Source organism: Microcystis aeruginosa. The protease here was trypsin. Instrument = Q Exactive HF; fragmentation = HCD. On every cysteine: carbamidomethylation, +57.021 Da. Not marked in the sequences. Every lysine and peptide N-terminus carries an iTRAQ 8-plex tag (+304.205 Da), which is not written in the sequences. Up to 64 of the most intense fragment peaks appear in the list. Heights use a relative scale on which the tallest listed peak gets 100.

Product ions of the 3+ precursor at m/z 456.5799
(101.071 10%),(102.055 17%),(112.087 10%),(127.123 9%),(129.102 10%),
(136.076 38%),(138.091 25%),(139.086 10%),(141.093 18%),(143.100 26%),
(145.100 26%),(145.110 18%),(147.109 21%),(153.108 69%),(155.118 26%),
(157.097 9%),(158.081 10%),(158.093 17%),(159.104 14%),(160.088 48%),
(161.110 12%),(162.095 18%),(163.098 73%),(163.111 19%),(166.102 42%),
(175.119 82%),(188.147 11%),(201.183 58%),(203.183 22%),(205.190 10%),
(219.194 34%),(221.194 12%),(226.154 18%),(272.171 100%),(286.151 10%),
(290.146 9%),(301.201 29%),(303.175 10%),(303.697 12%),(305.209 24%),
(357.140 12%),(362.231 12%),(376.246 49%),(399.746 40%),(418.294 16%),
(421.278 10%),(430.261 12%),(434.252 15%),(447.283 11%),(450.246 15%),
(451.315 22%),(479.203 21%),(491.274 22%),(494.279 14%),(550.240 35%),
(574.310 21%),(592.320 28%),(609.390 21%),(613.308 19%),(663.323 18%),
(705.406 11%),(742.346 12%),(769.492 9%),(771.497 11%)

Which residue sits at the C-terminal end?
Arginine (R)

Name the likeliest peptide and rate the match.
GETIIASGCR
Confidence: secure

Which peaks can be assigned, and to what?
immonium E (102.055), immonium R-NH3 (112.087), y1-NH3 (158.093), y1 (175.119), tag ion (305.209), b1 (362.231), y4 (479.203), b2 (491.274), y5 (550.240), b3-H2O (574.310), b3 (592.320), y6 (663.323), b4 (705.406)